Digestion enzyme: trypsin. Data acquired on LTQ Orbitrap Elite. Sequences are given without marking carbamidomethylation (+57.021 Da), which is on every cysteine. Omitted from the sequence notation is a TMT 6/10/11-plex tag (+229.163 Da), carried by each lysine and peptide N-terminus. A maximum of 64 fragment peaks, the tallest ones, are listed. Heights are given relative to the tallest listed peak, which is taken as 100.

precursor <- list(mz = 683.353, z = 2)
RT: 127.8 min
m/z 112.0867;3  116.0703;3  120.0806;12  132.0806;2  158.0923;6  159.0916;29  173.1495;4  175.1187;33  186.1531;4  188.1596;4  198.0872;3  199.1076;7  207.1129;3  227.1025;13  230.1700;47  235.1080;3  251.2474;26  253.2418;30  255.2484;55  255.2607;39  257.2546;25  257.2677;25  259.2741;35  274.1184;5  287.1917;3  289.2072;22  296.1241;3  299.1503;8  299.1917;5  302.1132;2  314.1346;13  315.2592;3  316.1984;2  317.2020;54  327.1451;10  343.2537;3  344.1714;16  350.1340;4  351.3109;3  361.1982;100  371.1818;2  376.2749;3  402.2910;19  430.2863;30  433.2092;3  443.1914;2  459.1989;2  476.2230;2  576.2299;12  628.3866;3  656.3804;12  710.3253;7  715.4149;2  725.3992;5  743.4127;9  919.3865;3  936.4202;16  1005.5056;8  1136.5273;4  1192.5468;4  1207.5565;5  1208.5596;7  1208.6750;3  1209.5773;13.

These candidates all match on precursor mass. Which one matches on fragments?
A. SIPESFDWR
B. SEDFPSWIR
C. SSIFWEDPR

It is A, SIPESFDWR. b and y ion matches: 10 for A, 2 for B and 2 for C.

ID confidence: near certain, 99%
Peaks accounted for:
immonium R-NH3	112.0867
immonium F	120.0806
y1-NH3	158.0923
immonium W	159.0916
y1	175.1187
int(PE-CO)	199.1076
int(SF-CO)	207.1129
int(PE)	227.1025
intact tag	230.1700
int(SF)	235.1080
int(DW-CO)	274.1184
a1	289.2072
int(PES-H2O)	296.1241
int(DW)	302.1132
int(PES)	314.1346
b1	317.2020
y2-NH3	344.1714
int(SFD)	350.1340
y2	361.1982
a2	402.2910
b2	430.2863
y3-NH3	459.1989
y3	476.2230
int(PESFD)	576.2299
a4	628.3866
b4	656.3804
y5	710.3253
a5	715.4149
b5-H2O	725.3992
b5	743.4127
y7-NH3	919.3865
y7	936.4202
b7	1005.5056